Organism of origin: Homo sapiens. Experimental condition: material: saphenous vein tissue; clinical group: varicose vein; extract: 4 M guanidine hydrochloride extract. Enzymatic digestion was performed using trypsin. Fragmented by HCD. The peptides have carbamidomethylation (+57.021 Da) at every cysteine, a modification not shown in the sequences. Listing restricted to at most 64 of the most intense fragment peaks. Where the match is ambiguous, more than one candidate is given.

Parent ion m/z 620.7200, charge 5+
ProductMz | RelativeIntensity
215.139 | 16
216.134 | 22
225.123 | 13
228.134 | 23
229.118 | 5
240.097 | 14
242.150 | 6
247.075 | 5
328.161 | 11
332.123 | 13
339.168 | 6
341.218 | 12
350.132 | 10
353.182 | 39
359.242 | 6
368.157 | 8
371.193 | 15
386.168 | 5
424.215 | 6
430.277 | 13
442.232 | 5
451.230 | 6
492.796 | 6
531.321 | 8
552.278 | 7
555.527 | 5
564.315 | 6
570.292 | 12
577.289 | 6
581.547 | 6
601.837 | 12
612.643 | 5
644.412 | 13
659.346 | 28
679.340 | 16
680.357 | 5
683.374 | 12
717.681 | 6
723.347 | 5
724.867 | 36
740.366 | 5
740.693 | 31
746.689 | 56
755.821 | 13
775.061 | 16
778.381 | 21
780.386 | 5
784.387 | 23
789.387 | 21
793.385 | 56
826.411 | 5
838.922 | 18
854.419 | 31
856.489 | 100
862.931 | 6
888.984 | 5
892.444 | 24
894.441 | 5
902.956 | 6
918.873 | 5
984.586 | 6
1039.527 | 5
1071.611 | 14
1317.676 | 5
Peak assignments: 359.242 -> y3, 430.277 -> y4, 531.321 -> y5, 644.412 -> y6, 856.489 -> y8, 984.586 -> y9, 492.796 -> y9++, 1071.611 -> y10, 601.837 -> y11++, 1317.676 -> y12, 659.346 -> y12++, 724.867 -> y13++, 789.387 -> y14++, 838.922 -> y15++, 902.956 -> y16++, 371.193 -> b3, 442.232 -> b4, 570.292 -> b5, 683.374 -> b6, 780.386 -> y14-H2O++, 894.441 -> y16-NH3++, 225.123 -> b2-H2O, 353.182 -> b3-H2O, 424.215 -> b4-H2O, 552.278 -> b5-H2O, 215.139 -> a2, 216.134 -> SK internal, 228.134 -> QV internal, 229.118 -> VE internal, 242.150 -> LQ internal, 247.075 -> MD internal, 328.161 -> QAQ internal, 368.157 -> QEQ-H2O internal, 386.168 -> QEQ internal
Proposed peptide: ELQAQLQEQQVQVEMDMSKPDLTAALR (fairly high, 90%)
Chemical formula: C130H219N37O46S2 | Explained intensity: 55% | Cleavages seen: 17 of 26 | Order not shown by the fragments: E1-Q3, Q7-V11, P20-D21, A25-R27